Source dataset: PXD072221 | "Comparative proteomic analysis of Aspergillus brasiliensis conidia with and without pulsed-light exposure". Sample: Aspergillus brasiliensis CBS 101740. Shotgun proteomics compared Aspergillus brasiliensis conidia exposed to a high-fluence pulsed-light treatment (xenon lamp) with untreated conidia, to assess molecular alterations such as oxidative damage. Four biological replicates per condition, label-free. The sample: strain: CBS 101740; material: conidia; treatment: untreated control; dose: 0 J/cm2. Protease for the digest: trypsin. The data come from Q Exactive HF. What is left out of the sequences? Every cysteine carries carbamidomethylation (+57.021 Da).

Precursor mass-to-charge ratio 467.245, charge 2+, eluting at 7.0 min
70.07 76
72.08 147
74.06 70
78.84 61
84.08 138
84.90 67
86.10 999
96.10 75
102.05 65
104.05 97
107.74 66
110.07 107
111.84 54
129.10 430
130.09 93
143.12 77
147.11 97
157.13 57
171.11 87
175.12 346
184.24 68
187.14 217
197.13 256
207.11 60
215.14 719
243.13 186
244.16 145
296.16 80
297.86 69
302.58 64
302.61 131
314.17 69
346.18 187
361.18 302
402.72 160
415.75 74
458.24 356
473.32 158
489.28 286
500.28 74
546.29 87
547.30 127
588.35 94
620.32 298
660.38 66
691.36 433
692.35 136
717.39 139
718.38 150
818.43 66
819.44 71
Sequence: ELAMKGER, probability 0.99
Modifications: none; Bonds covered: 6 of 7; Neutral mass: 932.475 Da
Peaks accounted for: 175.12 y1; 361.18 y3; 489.28 y4; 620.32 y5; 691.36 y6; 346.18 y6++; 402.72 y7++; 243.13 b2; 314.17 b3; 296.16 b3-H2O; 102.05 a1; 215.14 a2; 458.24 parent-H2O++; 84.08 imm. K-NH3; 86.10 imm. L/I; 104.05 imm. M